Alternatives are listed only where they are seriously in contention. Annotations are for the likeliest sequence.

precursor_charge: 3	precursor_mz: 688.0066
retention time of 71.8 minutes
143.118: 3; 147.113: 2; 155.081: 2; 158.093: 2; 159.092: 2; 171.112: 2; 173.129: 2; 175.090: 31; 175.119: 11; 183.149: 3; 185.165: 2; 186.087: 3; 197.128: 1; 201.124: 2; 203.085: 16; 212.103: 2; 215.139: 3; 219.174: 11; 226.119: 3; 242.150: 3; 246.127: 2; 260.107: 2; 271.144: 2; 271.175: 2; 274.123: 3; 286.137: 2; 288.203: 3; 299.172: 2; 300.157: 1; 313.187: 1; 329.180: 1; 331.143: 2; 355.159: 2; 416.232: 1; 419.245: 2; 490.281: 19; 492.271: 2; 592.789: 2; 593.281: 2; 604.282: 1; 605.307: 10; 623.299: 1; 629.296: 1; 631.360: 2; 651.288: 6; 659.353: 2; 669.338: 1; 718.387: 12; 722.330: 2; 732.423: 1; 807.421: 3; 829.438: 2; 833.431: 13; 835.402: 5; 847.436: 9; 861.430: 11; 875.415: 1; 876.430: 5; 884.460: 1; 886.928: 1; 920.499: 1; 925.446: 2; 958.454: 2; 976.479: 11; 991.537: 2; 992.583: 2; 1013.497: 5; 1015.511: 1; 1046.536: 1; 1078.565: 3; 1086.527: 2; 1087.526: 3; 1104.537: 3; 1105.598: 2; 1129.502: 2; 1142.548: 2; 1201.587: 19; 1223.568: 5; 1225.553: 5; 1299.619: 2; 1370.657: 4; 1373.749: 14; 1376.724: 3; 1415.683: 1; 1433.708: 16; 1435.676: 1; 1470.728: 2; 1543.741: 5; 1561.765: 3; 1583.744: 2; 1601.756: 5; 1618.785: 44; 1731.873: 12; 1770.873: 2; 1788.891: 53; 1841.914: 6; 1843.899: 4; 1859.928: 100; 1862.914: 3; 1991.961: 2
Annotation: -
Best hit: unidentified

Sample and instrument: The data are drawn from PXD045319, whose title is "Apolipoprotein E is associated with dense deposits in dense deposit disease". Sample organism: Homo sapiens. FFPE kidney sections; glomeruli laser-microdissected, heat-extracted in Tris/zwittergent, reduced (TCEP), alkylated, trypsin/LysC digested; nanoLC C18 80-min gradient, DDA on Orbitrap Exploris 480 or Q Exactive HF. The sample: material: laser-microdissected glomeruli (FFPE kidney biopsy); clinical group: dense deposit disease. enzyme=trypsin.